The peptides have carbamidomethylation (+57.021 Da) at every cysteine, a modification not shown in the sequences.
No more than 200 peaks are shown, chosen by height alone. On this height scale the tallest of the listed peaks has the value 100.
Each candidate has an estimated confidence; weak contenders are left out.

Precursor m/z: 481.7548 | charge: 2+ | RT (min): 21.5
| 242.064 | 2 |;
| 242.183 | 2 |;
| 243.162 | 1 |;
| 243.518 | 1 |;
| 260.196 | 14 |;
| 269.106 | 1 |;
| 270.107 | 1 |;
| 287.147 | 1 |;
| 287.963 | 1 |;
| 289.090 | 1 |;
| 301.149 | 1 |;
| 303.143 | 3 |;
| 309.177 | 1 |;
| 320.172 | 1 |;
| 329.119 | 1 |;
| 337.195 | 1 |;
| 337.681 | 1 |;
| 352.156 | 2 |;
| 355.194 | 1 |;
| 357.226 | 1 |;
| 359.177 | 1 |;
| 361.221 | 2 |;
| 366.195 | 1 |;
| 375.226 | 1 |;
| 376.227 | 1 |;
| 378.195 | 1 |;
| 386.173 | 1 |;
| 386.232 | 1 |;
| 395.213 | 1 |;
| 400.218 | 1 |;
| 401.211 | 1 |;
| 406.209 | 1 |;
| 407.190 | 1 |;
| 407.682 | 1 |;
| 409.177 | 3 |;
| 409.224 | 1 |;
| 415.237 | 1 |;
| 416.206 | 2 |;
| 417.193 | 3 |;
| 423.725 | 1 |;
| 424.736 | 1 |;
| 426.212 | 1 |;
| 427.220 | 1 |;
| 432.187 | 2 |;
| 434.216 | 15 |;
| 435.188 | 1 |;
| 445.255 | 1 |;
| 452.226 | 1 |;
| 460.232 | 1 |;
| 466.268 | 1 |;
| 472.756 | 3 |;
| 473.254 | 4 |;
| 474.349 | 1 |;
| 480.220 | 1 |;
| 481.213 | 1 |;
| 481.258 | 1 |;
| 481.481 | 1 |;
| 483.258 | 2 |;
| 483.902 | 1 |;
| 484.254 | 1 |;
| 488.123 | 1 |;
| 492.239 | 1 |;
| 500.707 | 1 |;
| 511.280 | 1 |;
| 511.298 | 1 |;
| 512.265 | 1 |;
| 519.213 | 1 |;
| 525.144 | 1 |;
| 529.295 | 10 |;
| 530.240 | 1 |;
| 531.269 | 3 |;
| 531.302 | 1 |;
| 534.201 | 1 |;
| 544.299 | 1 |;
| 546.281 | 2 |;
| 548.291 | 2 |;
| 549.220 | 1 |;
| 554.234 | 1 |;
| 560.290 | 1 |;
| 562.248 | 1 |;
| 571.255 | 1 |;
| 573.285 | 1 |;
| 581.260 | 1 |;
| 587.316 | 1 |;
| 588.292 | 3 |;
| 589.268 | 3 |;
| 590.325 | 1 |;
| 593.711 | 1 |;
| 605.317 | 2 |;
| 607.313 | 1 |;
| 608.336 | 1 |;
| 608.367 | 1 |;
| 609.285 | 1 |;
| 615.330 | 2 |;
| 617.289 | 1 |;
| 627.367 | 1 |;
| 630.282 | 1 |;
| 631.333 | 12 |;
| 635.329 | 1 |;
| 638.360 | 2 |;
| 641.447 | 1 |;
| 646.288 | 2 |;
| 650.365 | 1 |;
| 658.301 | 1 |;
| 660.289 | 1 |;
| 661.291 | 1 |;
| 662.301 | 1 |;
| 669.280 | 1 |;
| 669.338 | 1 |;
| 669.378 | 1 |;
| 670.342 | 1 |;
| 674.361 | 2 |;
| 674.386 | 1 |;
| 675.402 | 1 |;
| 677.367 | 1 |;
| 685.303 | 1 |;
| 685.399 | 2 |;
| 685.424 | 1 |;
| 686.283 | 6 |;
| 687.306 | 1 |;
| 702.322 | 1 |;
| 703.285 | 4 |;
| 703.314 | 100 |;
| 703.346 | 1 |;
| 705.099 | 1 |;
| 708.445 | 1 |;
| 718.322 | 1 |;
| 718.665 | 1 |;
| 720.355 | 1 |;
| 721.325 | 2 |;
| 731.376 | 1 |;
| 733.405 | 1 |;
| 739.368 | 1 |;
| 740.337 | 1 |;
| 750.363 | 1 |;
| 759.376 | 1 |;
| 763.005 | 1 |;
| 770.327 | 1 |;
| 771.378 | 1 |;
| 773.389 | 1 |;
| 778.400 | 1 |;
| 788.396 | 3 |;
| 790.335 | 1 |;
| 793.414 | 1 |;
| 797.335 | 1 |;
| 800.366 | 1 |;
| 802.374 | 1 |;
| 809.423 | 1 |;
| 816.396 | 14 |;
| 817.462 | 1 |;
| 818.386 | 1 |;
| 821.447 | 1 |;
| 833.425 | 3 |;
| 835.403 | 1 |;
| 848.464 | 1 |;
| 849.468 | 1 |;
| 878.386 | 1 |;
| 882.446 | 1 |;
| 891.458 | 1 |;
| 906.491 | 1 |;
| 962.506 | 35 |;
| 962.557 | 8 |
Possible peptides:
#1 GGYRPGDLK (99%)
Mods: none
Chemical formula: C42H67N13O13
Calculated mass: 961.4981 Da
Mass error: -3.2 ppm
Annotated peaks: 260.196 y2; 375.226 y3; 529.295 y5; 685.399 y6; 848.464 y7; 424.736 y7++; 434.216 b4; 531.269 b5; 588.292 b6; 703.314 b7; 352.156 b7++; 816.396 b8; 511.280 y5-H2O; 512.265 y5-NH3; 416.206 b4-H2O; 417.193 b4-NH3; 571.255 b6-NH3; 685.303 b7-H2O; 686.283 b7-NH3; 560.290 a6; 472.756 precursor-H2O++; 962.506 precursor; 270.107 internal PGD; 320.172 internal YR; 426.212 internal RPGD; 849.468 y7 M+1

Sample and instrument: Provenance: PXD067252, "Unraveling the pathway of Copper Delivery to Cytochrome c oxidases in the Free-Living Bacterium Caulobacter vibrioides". Species: Caulobacter vibrioides NA1000. Experimental condition: strain: NA1000; material: whole cells. For digestion, trypsin was used. What were the spectra measured on? timsTOF Pro.